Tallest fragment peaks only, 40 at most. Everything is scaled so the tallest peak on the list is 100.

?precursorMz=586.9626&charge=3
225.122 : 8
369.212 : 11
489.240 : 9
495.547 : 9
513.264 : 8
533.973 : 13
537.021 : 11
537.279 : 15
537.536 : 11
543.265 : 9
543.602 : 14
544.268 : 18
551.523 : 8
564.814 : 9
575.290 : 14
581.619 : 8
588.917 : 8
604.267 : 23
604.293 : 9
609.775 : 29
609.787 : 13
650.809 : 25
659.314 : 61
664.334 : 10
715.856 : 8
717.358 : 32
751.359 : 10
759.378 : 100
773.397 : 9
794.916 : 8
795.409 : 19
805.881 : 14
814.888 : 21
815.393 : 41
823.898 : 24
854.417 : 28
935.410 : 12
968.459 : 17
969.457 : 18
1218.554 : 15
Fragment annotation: b2-NH3 225.122; b9-NH3^2+ 513.264; y6 604.267; y11^2+ 609.775; y12-NH3^2+ 650.809; y12^2+ 659.314; y13^2+ 715.856; y7 717.358; y14^2+ 759.378; y15-NH3^2+ 814.888; y15-NH3^2+ iso1 815.393; y8 854.417; y9 968.459; y9 iso1 969.457; y11 1218.554
Candidate: LQSIVSYNHLGNNDGK
Probability correct: 0.99
Close rivals: none
Monoisotopic mass: 1757.8697 Da
Precursor mass error: -2.1 ppm
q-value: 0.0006
Precursor neutral mass: 1757.866 Da
Residues whose order the peaks leave open: L1-Q2, S6-Y7, G11-K16

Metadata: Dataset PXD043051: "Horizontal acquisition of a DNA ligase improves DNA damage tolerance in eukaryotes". Sampled organism(s): Adineta vaga. Conditions of this sample: material: whole animal soluble protein extract. Digest: trypsin. Recorded on timsTOF Pro.